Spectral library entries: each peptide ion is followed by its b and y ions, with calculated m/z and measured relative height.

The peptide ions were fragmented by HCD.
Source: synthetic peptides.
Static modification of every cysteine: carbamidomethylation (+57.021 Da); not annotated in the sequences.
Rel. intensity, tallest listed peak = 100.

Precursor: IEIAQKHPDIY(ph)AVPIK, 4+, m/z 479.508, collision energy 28
- [147.113,37] "y1+"
- [179.128,41] "y3++"
- [243.134,41] "b2+"
- [260.197,20] "y2+"
- [344.854,2] "b9+++"
- [356.218,8] "b3+"
- [357.250,100] "y3+"
- [427.255,3] "b4+"
- [442.238,3] "y7++"
- [456.318,6] "y4+"
- [463.559,6] "b11+++"
- [516.777,30] "b9++"
- [527.355,9] "y5+"
- [548.278,19] "y9++"
- [555.314,2] "b5+"
- [558.299,8] "y14+++"
- [573.319,26] "b10++"
- [680.855,6] "y11++"
- [694.834,60] "b11++"
- [730.353,43] "b12++"
- [744.884,2] "y12++"
- [770.385,6] "y6+"
- [780.403,13] "y13++"
- [883.469,3] "y7+"
- [1095.549,2] "y9+"

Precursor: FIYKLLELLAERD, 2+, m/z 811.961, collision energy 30
- [261.160,49] "b2+"
- [290.146,13] "y2+"
- [419.188,11] "y3+"
- [424.223,14] "b3+"
- [490.226,27] "y4+"
- [600.353,23] "y10++"
- [603.310,27] "y5+"
- [665.402,36] "b5+"
- [681.885,41] "y11++"
- [716.394,32] "y6+"
- [778.486,16] "b6+"
- [845.436,59] "y7+"
- [958.520,93] "y8+"
- [1071.604,100] "y9+"
- [1362.763,23] "y11+"

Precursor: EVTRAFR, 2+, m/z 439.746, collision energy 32
- [175.119,100] "y1+"
- [229.118,18] "b2+"
- [275.166,5] "y4++"
- [322.187,21] "y2+"
- [325.690,20] "y5++"
- [375.224,79] "y6++"
- [393.224,60] "y3+"
- [486.267,11] "b4+"
- [557.304,15] "b5+"
- [650.373,7] "y5+"
- [704.373,33] "b6+"

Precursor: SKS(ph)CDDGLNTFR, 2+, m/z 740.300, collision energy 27
- [175.119,15] "y1+"
- [216.134,100] "b2+"
- [322.187,10] "y2+"
- [423.235,11] "y3+"
- [537.278,16] "y4+"
- [650.362,6] "y5+"
- [658.190,10] "b5+"
- [696.784,8] "y11++"
- [707.383,46] "y6+"
- [773.217,14] "b6+"
- [822.410,32] "y7+"
- [937.437,17] "y8+"
- [943.323,3] "b8+"
- [1057.366,4] "b9+"
- [1097.468,39] "y9+"
- [1264.466,28] "y10+"

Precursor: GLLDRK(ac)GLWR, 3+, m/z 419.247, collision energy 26
- [171.113,4] "b2+"
- [175.119,1] "y1+"
- [361.198,1] "y2+"
- [429.259,6] "y6++"
- [486.772,25] "y7++"
- [531.304,2] "y4+"
- [543.314,100] "y8++"

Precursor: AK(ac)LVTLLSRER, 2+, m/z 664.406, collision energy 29
- [175.119,53] "y1+"
- [242.150,100] "b2+"
- [304.162,6] "y2+"
- [355.234,49] "b3+"
- [437.759,5] "y7++"
- [454.302,6] "b4+"
- [487.293,5] "y8++"
- [543.835,20] "y9++"
- [628.888,6] "y10++"
- [660.379,12] "y5+"
- [773.463,5] "y6+"
- [874.510,32] "y7+"
- [973.579,23] "y8+"
- [1024.651,6] "b9+"
- [1086.663,19] "y9+"
- [1153.694,47] "b10+"

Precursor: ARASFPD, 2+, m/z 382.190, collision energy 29
- [228.146,3] "b2+"
- [231.098,78] "y2+"
- [299.183,1] "b3+"
- [386.215,20] "b4+"
- [533.283,100] "b5+"

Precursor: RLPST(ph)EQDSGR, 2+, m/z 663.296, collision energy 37
- [175.119,17] "y1+"
- [232.140,4] "y2+"
- [270.192,36] "b2+"
- [319.172,100] "y3+"
- [434.199,5] "y4+"
- [454.277,5] "b4+"
- [562.258,16] "y5+"
- [691.301,33] "y6+"
- [892.392,9] "b7+"
- [1007.419,7] "b8+"
- [1056.399,8] "y9+"

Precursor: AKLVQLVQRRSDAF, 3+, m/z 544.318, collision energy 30
- [166.086,2] "y1+"
- [200.139,10] "b2+"
- [313.223,3] "b3+"
- [546.301,1] "y9++"
- [610.331,11] "y10++"
- [659.865,33] "y11++"
- [716.407,100] "y12++"
- [780.454,2] "y13++"

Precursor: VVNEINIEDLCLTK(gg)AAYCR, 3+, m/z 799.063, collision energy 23
- [175.119,2] "y1+"
- [199.144,36] "b2+"
- [313.187,16] "b3+"
- [335.150,5] "y2+"
- [441.716,2] "y6++"
- [442.230,28] "b4+"
- [492.240,5] "y7++"
- [498.213,12] "y3+"
- [548.782,4] "y8++"
- [555.314,17] "b5+"
- [569.250,12] "y4+"
- [628.797,4] "y9++"
- [640.287,17] "y5+"
- [669.357,5] "b6+"
- [685.339,6] "y10++"
- [742.853,5] "y11++"
- [782.441,7] "b7+"
- [807.374,30] "y12++"
- [863.916,16] "y13++"
- [882.425,8] "y6+"
- [911.483,2] "b8+"
- [920.938,82] "y14++"
- [977.480,53] "y15++"
- [983.473,10] "y7+"
- [1026.510,2] "b9+"
- [1042.001,23] "y16++"
- [1096.557,5] "y8+"
- [1099.022,100] "y17++"
- [1148.557,5] "y18++"
- [1256.587,6] "y9+"
- [1369.672,2] "y10+"
- [1484.698,3] "y11+"
- [1613.741,3] "y12+"

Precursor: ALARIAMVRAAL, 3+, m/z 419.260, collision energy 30
- [132.102,4] "y1+"
- [185.128,6] "b2+"
- [203.139,1] "y2+"
- [206.637,1] "b4++"
- [412.267,4] "b4+"
- [430.277,3] "y4+"
- [491.803,2] "b9++"
- [500.808,2] "y9++"
- [525.351,3] "b5+"
- [527.321,4] "b10++"
- [529.346,8] "y5+"
- [536.326,100] "y10++"
- [562.840,3] "b11++"
- [592.868,29] "y11++"
- [596.388,4] "b6+"
- [660.386,9] "y6+"
- [727.428,1] "b7+"
- [731.423,5] "y7+"
- [844.507,3] "y8+"

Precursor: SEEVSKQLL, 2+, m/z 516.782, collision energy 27
- [132.102,32] "y1+"
- [217.082,100] "b2+"
- [245.186,16] "y2+"
- [346.124,56] "b3+"
- [373.245,6] "y3+"
- [394.693,14] "b7++"
- [408.745,3] "y7++"
- [445.193,15] "b4+"
- [451.235,7] "b8++"
- [473.266,1] "y8++"
- [501.340,11] "y4+"
- [532.225,6] "b5+"
- [588.372,56] "y5+"
- [660.320,11] "b6+"
- [687.440,33] "y6+"
- [788.378,40] "b7+"
- [816.483,53] "y7+"
- [901.463,23] "b8+"

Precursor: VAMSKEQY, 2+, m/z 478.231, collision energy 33
- [171.113,100] "b2+"
- [182.081,35] "y1+"
- [302.153,2] "b3+"
- [310.140,12] "y2+"
- [389.185,2] "b4+"
- [393.179,5] "y6++"
- [439.182,9] "y3+"
- [517.280,2] "b5+"
- [567.277,36] "y4+"
- [646.323,6] "b6+"
- [654.309,81] "y5+"
- [774.381,5] "b7+"
- [785.350,80] "y6+"
- [856.387,57] "y7+"